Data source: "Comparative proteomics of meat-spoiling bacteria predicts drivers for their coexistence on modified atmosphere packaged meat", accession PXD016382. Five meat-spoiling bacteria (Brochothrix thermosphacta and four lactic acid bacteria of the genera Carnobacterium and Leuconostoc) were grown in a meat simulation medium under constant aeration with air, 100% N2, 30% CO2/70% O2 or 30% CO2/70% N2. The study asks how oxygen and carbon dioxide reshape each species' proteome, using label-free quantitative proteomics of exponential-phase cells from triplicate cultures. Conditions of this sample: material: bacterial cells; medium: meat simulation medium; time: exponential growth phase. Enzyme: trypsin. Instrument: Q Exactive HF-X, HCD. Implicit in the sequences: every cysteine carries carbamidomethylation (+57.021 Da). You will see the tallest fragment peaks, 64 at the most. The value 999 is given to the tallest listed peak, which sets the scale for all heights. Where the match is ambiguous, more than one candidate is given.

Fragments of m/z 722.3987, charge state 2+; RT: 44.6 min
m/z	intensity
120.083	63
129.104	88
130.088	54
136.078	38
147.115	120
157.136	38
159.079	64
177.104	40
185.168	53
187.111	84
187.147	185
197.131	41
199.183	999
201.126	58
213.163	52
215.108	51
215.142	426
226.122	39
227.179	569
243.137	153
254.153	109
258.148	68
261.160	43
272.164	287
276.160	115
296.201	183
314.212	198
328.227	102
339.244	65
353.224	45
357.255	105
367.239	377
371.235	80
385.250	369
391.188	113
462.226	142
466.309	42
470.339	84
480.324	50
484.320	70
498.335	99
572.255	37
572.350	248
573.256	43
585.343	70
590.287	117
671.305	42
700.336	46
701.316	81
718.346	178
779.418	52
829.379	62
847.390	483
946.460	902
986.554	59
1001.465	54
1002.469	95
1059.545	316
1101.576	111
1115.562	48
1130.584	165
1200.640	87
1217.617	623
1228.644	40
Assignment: LLSAIVEQQADEK [0.99]
Elemental formula: C62H106N16O23 | Monoisotopic mass: 1442.7617 Da | Error: +14.7 ppm | Intensity explained: 75% | Bond coverage: 11 of 12 | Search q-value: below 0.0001 | Protein: Proline--tRNA ligase (proS, A0AAW8RAA0) | Location: 448-460 | Species: Carnobacterium divergens | Order not shown by the fragments: none
Interpreted peaks: y_1-H2O at 129.10, y_1-NH3 at 130.09, y_1 at 147.12, int. SA at 159.08, int. IV-CO at 185.17, a_2 at 199.18, int. LS at 201.13, int. IV at 213.16, b_2 at 227.18, int. LSA-H2O at 254.15, y_2-H2O at 258.15, int. LSA at 272.16, y_2 at 276.16, b_3-H2O at 296.20, b_3 at 314.21, a_4 at 357.26, b_4-H2O at 367.24, int. SAIV at 371.24, b_4 at 385.25, y_3 at 391.19, y_4 at 462.23, a_5 at 470.34, b_5-H2O at 480.32, b_5 at 498.34, y_5-NH3 at 573.26, y_5 at 590.29, y_6-H2O at 700.34, y_6-NH3 at 701.32, y_6 at 718.35, y_7-H2O at 829.38, y_7 at 847.39, y_8 at 946.46, y_9 at 1059.55, y_10 at 1130.58, y_11 at 1217.62